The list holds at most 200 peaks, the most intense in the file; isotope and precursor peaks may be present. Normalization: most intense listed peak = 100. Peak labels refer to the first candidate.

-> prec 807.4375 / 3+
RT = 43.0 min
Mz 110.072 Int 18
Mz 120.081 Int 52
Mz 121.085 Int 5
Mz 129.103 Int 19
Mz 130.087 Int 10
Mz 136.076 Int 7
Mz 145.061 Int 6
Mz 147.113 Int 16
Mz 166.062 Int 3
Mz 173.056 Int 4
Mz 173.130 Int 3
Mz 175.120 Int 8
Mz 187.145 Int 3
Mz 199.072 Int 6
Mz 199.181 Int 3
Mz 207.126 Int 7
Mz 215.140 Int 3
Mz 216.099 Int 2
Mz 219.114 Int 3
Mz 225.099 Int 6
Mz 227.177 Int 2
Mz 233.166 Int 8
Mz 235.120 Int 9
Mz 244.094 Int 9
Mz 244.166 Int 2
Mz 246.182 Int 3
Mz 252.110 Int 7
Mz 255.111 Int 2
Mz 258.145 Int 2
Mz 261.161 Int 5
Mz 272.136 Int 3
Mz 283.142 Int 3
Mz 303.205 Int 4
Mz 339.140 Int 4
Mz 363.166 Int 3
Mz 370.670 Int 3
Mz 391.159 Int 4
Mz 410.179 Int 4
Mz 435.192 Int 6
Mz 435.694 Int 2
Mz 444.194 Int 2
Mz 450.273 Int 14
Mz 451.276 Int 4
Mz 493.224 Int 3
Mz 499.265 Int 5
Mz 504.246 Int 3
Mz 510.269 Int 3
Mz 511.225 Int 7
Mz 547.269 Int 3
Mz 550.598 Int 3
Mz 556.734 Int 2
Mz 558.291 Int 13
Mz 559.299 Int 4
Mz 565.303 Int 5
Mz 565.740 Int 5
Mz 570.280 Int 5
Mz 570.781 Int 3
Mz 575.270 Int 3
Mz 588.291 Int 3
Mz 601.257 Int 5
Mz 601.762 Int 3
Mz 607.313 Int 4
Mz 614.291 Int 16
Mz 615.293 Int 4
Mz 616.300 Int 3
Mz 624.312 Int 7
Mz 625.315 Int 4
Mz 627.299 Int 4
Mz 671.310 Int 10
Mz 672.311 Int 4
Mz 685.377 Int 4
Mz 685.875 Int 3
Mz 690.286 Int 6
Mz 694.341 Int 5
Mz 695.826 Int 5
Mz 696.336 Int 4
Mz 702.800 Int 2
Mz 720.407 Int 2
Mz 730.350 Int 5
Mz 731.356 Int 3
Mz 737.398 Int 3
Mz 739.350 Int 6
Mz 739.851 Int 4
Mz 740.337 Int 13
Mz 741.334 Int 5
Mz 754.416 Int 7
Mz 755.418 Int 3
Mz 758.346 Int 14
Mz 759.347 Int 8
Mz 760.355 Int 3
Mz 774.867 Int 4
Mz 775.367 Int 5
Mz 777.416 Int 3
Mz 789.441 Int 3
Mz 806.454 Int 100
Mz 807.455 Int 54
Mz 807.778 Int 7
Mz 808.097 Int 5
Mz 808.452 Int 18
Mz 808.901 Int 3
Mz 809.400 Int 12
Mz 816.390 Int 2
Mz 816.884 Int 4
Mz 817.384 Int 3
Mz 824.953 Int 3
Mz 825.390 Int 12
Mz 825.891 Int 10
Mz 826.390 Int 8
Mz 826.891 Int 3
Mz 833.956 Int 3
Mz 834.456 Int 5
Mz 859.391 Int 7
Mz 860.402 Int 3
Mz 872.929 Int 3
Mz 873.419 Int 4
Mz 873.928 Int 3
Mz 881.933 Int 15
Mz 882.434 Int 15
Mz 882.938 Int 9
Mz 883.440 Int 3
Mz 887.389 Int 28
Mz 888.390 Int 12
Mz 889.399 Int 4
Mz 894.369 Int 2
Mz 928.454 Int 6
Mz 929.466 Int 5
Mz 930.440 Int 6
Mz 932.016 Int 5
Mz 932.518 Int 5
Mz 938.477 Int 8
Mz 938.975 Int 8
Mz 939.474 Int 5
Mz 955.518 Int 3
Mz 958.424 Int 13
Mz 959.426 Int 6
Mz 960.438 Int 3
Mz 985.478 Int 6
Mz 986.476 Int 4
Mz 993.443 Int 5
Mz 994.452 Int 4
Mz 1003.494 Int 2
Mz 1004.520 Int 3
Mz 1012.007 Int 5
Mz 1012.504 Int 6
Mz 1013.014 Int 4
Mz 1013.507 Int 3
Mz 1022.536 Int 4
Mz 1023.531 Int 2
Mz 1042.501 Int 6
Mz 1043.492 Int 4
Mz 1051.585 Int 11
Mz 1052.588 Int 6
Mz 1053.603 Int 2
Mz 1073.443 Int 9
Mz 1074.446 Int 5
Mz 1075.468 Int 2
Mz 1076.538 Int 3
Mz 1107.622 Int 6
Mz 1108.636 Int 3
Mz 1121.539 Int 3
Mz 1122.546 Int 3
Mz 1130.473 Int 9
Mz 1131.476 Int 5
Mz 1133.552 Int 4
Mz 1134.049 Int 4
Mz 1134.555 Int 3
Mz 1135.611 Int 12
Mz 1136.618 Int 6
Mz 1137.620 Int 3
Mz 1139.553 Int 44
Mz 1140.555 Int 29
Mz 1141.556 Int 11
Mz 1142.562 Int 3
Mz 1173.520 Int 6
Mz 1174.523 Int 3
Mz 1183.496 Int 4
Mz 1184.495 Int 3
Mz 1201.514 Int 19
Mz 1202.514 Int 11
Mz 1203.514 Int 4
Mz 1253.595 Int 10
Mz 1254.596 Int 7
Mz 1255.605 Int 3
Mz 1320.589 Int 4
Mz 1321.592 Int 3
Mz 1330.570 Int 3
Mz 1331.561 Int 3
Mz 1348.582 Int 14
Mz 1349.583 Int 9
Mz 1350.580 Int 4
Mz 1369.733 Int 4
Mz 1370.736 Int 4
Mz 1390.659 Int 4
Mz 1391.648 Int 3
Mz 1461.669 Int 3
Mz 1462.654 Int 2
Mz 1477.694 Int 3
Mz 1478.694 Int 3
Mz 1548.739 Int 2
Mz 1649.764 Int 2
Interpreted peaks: {"806.45": "a7", "807.46": "a7 iso1", "129.10": "y1-H2O", "110.07": "Imm-H", "808.45": "a7 iso2", "147.11": "y1", "558.29": "y5", "1135.61": "b10", "1051.59": "y10", "130.09": "y1-NH3", "136.08": "Imm-Y", "754.42": "y7", "1136.62": "b10 iso1", "1052.59": "y10 iso1", "1107.62": "a10", "932.52": "b17^2+ iso1", "932.02": "b17^2+", "834.46": "b7", "1369.73": "b12", "1022.54": "b9", "559.30": "y5 iso1", "685.38": "b12^2+", "1370.74": "b12 iso1", "737.40": "y7-NH3", "755.42": "y7 iso1", "1137.62": "b10 iso2", "1004.52": "b9-H2O", "955.52": "y18-NH3^2+", "833.96": "b15^2+", "824.95": "b15-H2O^2+", "685.88": "b12^2+ iso1", "777.42": "b14^2+", "258.15": "y2-H2O", "720.41": "b6", "1023.53": "b9 iso1"}
Best hit: RSSYILNSTLPHPSLPVPANEK
ID confidence: probable, 90%
Other possibilities: none
Formula: C108H174N30O33; Theoretical neutral mass: 2419.2860 Da; Intensity explained: 27%; Cleavages seen: 9 of 21; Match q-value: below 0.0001; Neutral mass: 2419.291 Da

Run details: Proteolysis: trypsin. Fragmentation was done with HCD.